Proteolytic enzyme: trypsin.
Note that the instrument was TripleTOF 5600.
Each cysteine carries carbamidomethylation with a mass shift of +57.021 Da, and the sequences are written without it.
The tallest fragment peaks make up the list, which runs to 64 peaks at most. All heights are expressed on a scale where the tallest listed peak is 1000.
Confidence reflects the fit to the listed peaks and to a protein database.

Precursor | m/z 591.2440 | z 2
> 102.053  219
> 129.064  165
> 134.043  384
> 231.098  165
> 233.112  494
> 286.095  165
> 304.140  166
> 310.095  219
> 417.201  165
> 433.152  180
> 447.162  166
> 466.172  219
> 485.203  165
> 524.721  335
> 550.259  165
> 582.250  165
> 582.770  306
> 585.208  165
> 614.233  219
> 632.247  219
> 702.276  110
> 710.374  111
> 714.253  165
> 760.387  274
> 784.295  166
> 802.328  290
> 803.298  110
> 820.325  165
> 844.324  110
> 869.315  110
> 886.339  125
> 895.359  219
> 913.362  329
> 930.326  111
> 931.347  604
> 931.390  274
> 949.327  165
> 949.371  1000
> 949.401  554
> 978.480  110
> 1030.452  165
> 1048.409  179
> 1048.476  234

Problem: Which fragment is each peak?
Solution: y1 +D (134.04), y2 +V (233.11), y8 (895.36), b2 +GA (129.06), b7 (632.25), b9 +ST (820.33), b10 +E (949.37), b6-18 (485.20), b7-18 (614.23), b9-18 (802.33), b10-18 (931.35), int(TE) (231.10), int(SSEE) (433.15), imm. E (102.05)

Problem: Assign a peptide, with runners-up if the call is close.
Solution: GAASSEESTEVD, 99%

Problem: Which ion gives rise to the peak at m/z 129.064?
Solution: Peak m/z 129.064 -> b2: the first 2 residues (GA), charge 1+.

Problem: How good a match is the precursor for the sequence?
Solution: Error in ppm: +0.2 (calculated m/z 591.2439).

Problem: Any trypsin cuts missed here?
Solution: No site was missed.

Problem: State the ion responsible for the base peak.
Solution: For m/z 949.371, the assignment is b10: the first 10 residues (GAASSEESTE), charge 1+.